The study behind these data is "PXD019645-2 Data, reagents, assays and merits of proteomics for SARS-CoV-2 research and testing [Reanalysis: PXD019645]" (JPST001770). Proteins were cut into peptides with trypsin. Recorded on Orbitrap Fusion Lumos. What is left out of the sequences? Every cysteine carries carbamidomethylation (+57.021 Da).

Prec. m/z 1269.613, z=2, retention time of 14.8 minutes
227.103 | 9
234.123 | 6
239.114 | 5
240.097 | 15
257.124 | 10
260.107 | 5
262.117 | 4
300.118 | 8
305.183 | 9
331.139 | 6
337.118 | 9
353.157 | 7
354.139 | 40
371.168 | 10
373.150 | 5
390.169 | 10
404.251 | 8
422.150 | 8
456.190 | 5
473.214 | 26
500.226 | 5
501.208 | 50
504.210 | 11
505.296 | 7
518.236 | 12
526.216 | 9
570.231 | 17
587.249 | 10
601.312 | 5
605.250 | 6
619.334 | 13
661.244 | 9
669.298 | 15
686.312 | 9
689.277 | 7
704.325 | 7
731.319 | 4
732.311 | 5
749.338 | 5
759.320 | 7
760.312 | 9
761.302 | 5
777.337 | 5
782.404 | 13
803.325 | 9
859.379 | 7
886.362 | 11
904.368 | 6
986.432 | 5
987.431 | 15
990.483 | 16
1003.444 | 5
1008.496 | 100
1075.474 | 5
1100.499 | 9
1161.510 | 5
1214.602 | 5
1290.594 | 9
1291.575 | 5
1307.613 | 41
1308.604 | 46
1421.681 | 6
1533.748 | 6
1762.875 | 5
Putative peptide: QQNFCVVELLPSDPEYNTVASK (very high)
Modified residues: only the fixed ones
Molecular formula: C111H172N28O38S
Calculated monoisotopic mass: 2537.2108 Da
Matched intensity: 67%
Cleavages seen: 11 of 21
Measured neutral mass: 2537.211 Da
Labelled peaks: y3+ (305.18), y4+ (404.25), y5+ (505.30), y6+ (619.33), y7+ (782.40), y9+ (1008.50), y12+ (1307.61), b2+ (257.12), b3+ (371.17), b4+ (518.24), b6+ (777.34), y9-H2O+ (990.48), y12-NH3+ (1290.59), b2-H2O+ (239.11), b2-NH3+ (240.10), b3-H2O+ (353.16), b3-NH3+ (354.14), b4-H2O+ (500.23), b4-NH3+ (501.21), b5-NH3+ (661.24), b6-H2O+ (759.32), b6-NH3+ (760.31), b7-NH3+ (859.38), b8-H2O+ (987.43), a6+ (749.34), int(PE) (227.10), int(NF-CO) (234.12), int(CV) (260.11), int(NF) (262.12), int(PSD) (300.12), int(PEY) (390.17), int(NFC) (422.15), int(PEYN) (504.21), int(PSDPE) (526.22), int(PSDPEY) (689.28), int(PEYNTV) (704.33)